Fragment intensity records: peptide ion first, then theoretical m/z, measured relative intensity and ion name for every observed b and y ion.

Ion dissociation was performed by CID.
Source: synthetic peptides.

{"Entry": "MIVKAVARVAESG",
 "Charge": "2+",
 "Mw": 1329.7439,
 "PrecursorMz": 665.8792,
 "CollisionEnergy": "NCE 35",
 "mz_values": [245.132, 292.114, 321.704, 344.200, 345.182, 357.223, 363.151, 394.717, 430.235, 435.273, 462.219, 472.295, 484.807, 494.283, 520.326, 543.332, 543.817, 584.847, 600.359, 618.321, 628.363, 642.401, 689.358, 713.438, 788.426, 859.463, 869.539, 968.607, 987.558, 1039.645, 1086.627, 1168.687],
 "intensity_values": [15, 1, 1, 10, 10, 2, 8, 3, 6, 5, 10, 8, 7, 33, 12, 51, 22, 23, 10, 15, 22, 13, 31, 7, 52, 100, 9, 7, 34, 9, 17, 3],
 "assignment": ["b2", "y3", "b6(2+)", "b3", "y7(2+)", "b7(2+)", "y4", "y8(2+)", "y9(2+)", "b8(2+)", "y5", "b4", "b9(2+)", "y10(2+)", "b10(2+)", "b5", "y11(2+)", "b11(2+)", "y12(2+)", "y6", "b12(2+)", "b6", "y7", "b7", "y8", "y9", "b8", "b9", "y10", "b10", "y11", "b11"]}

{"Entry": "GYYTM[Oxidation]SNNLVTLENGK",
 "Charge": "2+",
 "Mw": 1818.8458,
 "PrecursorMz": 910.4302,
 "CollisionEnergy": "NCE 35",
 "mz_values": [318.177, 384.155, 447.220, 485.203, 560.304, 632.238, 661.352, 668.332, 719.271, 760.420, 800.388, 833.313, 873.504, 947.356, 987.547, 1060.440, 1101.590, 1159.509, 1188.622, 1260.557, 1335.657, 1373.641, 1436.705, 1502.683, 1599.768, 1616.726],
 "intensity_values": [9, 1, 23, 3, 20, 4, 100, 2, 17, 33, 20, 2, 11, 2, 9, 10, 10, 28, 28, 8, 11, 14, 7, 7, 2, 3],
 "assignment": ["y3", "b3", "y4", "b4", "y5", "b5", "y6", "y12(2+)", "b6", "y7", "y14(2+)", "b7", "y8", "b8", "y9", "b9", "y10", "b10", "y11", "b11", "y12", "b12", "y13", "b13", "y14", "b14"]}

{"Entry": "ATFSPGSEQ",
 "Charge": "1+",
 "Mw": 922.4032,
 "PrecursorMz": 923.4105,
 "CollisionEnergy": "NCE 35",
 "mz_values": [504.245, 517.225, 561.267, 604.257, 648.299, 751.326, 777.341],
 "intensity_values": [1, 100, 2, 26, 5, 6, 23],
 "assignment": ["b5", "y5", "b6", "y6", "b7", "y7", "b8"]}